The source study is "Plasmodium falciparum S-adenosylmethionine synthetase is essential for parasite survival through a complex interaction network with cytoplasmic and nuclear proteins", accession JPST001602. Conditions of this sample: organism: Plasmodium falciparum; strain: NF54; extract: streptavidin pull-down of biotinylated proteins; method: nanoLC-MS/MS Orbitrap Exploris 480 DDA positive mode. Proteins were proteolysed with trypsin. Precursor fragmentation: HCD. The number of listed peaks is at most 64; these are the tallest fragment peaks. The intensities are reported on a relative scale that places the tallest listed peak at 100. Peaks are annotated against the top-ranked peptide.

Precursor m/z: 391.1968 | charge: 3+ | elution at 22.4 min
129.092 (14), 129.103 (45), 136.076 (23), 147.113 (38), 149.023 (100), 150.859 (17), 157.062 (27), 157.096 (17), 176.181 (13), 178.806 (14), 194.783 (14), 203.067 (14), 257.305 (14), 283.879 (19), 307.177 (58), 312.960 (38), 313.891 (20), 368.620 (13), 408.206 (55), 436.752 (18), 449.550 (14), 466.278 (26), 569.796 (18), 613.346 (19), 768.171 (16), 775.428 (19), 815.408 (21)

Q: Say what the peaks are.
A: y1-H2O at 129.103; immonium Y at 136.076; y1 at 147.113; y4(2+) at 307.177; y6(2+) at 408.206; y3 at 466.278; y4 at 613.346; y6 at 815.408

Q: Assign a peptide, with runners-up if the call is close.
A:
1. NELSDFYRK	95%

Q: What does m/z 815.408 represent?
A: The peak at m/z 815.408 comes from y6, that is, the last 6 residues (SDFYRK), charge 1+.